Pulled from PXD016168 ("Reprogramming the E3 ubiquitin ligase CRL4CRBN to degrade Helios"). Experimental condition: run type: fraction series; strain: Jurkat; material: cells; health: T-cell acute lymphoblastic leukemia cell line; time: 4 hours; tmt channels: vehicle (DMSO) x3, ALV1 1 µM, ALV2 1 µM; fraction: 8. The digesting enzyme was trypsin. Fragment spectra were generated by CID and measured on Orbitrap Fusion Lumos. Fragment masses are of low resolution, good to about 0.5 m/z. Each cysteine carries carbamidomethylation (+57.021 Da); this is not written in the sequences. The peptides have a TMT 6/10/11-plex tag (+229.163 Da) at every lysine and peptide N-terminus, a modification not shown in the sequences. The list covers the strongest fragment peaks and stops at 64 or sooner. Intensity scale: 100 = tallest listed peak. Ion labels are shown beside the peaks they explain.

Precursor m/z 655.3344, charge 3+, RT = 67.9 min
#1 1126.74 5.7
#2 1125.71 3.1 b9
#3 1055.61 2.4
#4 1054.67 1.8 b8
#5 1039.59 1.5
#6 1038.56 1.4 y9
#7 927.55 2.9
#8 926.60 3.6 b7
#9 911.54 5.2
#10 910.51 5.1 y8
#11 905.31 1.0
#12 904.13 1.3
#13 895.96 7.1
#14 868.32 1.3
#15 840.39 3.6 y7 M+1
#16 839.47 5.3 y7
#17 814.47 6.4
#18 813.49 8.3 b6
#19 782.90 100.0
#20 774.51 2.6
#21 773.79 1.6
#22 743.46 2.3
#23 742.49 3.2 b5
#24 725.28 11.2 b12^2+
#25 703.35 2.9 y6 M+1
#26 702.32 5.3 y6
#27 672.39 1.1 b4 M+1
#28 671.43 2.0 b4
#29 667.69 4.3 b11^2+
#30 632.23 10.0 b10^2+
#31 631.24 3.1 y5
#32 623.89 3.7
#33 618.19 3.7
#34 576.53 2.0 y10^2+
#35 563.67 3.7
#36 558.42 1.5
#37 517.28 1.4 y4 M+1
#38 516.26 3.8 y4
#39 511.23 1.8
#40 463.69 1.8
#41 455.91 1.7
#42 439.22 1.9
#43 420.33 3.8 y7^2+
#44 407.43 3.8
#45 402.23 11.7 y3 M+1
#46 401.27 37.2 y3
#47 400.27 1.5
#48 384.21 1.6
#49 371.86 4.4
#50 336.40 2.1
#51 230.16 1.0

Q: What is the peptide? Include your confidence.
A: PACLAALQAHADDPER
Estimated confidence: very strong, 99%
Alternatives: none found

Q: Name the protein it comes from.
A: Deoxyhypusine hydroxylase (DOHH, Q9BU89), residues 252 to 267.

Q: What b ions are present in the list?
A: b4, b5, b6, b7, b8, b9, b10, b11 and b12.